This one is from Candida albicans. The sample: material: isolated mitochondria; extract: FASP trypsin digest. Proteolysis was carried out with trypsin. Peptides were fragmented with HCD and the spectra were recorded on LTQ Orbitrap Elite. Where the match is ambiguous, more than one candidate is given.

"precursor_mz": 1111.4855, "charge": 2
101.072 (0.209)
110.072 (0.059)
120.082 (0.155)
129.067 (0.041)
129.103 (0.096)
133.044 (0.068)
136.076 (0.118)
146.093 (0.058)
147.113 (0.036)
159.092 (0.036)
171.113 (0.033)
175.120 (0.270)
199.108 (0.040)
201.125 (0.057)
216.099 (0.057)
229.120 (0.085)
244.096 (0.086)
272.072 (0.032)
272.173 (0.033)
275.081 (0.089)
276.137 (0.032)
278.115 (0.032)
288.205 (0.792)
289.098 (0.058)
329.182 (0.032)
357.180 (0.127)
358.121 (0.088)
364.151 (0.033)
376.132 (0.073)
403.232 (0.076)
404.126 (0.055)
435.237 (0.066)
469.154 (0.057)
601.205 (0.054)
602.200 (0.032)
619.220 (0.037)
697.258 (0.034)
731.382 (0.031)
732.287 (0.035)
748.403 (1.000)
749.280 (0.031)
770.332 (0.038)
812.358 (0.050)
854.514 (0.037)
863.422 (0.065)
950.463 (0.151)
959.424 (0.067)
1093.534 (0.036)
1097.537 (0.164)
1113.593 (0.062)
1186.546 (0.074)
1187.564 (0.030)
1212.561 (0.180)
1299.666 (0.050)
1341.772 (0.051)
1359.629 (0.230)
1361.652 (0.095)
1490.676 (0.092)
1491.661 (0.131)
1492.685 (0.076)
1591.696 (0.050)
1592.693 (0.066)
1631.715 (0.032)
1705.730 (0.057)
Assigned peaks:
175.120 y1
288.205 y2
403.232 y3
748.403 y6
863.422 y7
950.463 y8
1097.537 y9
1212.561 y10
1359.629 y11
1490.676 y12
229.120 b2
357.180 b3
731.382 y6-NH3
201.125 a2
329.182 a3
171.113 PT-CO internal
199.108 PT internal
216.099 NT internal
244.096 DQ internal
275.081 C(cam)N internal
289.098 QC(cam) internal
358.121 C(cam)NT-H2O internal
364.151 TFD internal
376.132 C(cam)NT internal
404.126 DQC(cam) internal
101.072 imm. Q
120.082 imm. F
133.044 imm. C(cam)
ID: IDQC(cam)NTMFDFSDPTFDIR 0.99
Molecular formula: C96H140N24O33S2
Monoisotopic mass: 2220.9456 Da
Precursor mass error: +4.9 ppm
Explained intensity: 70%
Bonds covered: 12 of 17
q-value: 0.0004
Taxon: Candida albicans
Precursor neutral mass: 2220.956 Da